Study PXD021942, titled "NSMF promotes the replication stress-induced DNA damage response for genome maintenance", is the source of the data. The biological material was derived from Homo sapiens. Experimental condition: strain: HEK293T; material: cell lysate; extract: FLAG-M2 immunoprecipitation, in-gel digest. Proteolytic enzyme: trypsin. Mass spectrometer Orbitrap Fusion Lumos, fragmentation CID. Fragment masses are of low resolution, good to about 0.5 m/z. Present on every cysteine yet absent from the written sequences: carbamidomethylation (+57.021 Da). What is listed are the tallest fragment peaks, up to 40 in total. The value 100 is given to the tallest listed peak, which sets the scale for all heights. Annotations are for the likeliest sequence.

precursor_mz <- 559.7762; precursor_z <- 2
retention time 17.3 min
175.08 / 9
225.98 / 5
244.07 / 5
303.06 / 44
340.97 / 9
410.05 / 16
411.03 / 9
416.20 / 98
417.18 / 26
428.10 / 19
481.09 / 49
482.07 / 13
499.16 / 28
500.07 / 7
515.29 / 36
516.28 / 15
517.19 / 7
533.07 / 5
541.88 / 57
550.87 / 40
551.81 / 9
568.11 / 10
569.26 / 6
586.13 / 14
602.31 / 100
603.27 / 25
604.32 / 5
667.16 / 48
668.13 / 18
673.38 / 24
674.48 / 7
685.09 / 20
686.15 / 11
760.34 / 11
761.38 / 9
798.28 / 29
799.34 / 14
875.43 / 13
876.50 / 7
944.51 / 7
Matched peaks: 602.31 [y5]; 416.20 [y3]; 303.06 [y2]; 550.87 [precursor-H2O++]; 515.29 [y4]; 798.28 [b8-H2O]; 499.16 [b5-H2O]; 417.18 [y3 iso1]; 603.27 [y5 iso1]; 673.38 [y6]; 428.10 [b4-H2O]; 516.28 [y4 iso1]; 586.13 [b6-H2O]; 875.43 [y8]; 760.34 [y7]; 340.97 [b3-H2O]; 175.08 [y1]; 674.48 [y6 iso1]; 944.51 [b9]; 876.50 [y8 iso1]; 244.07 [b2]; 225.98 [b2-H2O]
Candidates, best first:
- ENDSASVIQR - confident
Precursor mass error: +1.3 ppm
Cleavages seen: 8 of 9
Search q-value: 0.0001
Protein: NMDA receptor synaptonuclear signaling and neuronal migration factor (NSMF, Q6X4W1)
Position in protein: 251-260
Neutral mass: 1117.538 Da
Residues the ladder does not order: E1-N2